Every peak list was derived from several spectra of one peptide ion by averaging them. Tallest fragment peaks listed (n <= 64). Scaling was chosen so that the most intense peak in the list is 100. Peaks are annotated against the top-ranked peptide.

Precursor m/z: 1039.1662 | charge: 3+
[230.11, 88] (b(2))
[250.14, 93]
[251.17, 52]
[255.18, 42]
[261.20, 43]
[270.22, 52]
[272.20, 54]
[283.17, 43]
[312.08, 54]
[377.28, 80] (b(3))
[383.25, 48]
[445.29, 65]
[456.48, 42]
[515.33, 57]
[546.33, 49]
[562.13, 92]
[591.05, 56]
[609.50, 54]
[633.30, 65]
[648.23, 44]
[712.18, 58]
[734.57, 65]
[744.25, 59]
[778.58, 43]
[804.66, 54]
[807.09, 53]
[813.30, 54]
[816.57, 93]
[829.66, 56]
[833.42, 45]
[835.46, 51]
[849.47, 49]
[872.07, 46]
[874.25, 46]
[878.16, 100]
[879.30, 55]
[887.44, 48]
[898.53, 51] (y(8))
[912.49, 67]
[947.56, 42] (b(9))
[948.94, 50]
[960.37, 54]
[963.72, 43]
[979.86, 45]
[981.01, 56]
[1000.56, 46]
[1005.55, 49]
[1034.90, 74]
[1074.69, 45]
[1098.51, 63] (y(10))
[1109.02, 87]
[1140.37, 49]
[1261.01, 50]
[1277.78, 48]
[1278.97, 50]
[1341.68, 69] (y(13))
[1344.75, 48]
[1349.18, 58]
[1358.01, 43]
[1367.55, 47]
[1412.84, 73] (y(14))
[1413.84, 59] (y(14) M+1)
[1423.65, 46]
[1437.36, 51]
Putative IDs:
* TQFMGPEGVGNASLSNIAGDAAEGML[Label:13C(6)]VTM[Oxidation]PK, medium
* TQFMGPEGVGNASLSNIAGDAAEGM[Oxidation]L[Label:13C(6)]VTMPK, very low
Protein: Leucine-specific-binding protein (livK, P04816); Location: 243-273

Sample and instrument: organism=Escherichia coli. The technique used to fragment the peptides was HCD. Expect fragment mass errors of up to 0.5 m/z.